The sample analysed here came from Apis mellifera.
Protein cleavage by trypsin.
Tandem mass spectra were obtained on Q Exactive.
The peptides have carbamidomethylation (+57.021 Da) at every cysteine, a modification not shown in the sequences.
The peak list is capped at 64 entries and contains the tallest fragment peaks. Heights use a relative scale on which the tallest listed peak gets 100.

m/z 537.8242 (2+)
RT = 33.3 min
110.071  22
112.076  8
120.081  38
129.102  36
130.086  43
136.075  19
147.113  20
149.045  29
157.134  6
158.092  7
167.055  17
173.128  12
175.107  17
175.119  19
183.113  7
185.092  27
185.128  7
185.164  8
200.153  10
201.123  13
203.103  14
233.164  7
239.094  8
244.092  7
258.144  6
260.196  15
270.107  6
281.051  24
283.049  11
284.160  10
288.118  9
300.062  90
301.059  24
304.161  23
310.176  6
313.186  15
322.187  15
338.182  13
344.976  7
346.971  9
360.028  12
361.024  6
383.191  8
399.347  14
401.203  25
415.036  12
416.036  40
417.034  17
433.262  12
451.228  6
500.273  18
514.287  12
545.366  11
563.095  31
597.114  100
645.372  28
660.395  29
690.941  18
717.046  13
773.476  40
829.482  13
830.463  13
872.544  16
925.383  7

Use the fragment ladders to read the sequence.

Precursor neutral mass is 1073.634 Da (m/z 537.8242, charge state 2+).

y series (read from the C-terminus; start 19.018, water plus a proton):
y1 147.113: +128.095 = K
y2 260.196: +113.083 = L/I
y(n) 545.366: +285.170 = an unread stretch
y(n) 660.395: +115.029 = D
y(n) 773.476: +113.081 = L/I
y(n) 872.544: +99.068 = V
From the last y ion to the intact peptide (MH+): 202.10 = a gap that fits A + M, or T + T (order open)

The steps fix [202.10]VLD[285.170]LK, where a mass stands for residues that they leave open. L stands for leucine or isoleucine, which have the same mass.

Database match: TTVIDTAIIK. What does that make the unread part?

202.10 Da is TT, whose residues add up to 202.095.
285.170 Da is TAI, whose residues add up to 285.169.
Total: 1073.633 Da calculated, 1073.634 Da from the precursor.

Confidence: 99%
Labelled peaks:
m/z 130.09: y1-NH3
m/z 773.48: y7
m/z 129.10: y1-H2O
m/z 660.40: y6
m/z 185.09: b2-H2O
m/z 401.20: internal IDTA
m/z 147.11: y1
m/z 175.11: a2
m/z 872.54: y8
m/z 322.19: y6-NH3++
m/z 260.20: y2
m/z 203.10: b2
m/z 545.37: y5
m/z 284.16: b3-H2O
m/z 288.12: internal DTA
m/z 270.11: internal DTA-H2O